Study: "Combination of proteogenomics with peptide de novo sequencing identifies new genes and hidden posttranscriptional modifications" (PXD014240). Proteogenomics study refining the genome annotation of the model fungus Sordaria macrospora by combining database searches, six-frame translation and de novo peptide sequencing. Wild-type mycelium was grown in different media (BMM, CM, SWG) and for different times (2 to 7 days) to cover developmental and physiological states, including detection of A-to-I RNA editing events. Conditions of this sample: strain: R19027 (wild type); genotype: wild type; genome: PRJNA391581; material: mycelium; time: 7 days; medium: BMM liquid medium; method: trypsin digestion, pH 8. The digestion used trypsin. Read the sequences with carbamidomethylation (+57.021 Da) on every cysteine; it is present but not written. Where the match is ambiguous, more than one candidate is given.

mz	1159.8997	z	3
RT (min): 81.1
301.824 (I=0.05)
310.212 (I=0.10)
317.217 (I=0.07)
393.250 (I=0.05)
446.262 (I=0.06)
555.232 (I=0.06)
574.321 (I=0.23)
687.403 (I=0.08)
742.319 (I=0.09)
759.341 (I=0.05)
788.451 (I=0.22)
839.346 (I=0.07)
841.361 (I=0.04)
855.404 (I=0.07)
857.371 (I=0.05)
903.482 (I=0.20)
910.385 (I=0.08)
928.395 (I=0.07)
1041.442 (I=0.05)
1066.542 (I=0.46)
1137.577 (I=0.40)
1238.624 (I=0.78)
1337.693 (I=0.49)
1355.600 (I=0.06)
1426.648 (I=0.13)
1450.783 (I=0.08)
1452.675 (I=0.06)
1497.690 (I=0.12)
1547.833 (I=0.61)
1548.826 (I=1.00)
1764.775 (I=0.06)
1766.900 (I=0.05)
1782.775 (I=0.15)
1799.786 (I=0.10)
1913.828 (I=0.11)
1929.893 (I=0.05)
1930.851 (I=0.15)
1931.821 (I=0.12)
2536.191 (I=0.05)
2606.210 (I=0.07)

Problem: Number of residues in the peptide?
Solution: 34 residues.

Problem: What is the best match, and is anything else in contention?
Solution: AATSQNWLAMSHGAASQSMPIVTAYDTLGAEGLK (0.99)

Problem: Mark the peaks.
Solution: y15+i = 1548.826, y12 = 1238.624, y15 = 1547.833, y13 = 1337.693, y10 = 1066.542, y11 = 1137.577, y6 = 574.321, y8 = 788.451, y9 = 903.482, b19 = 1930.851, b18-17 = 1782.775, b14 = 1426.648, b15 = 1497.690, b19-17 = 1913.828, internal PIV = 310.212, b7-17 = 742.319, y14 = 1450.783, y7 = 687.403, b8-17 = 855.404, y3 = 317.217, b13 = 1355.600, b28^2 = 1452.675, y4 = 446.262, b7 = 759.341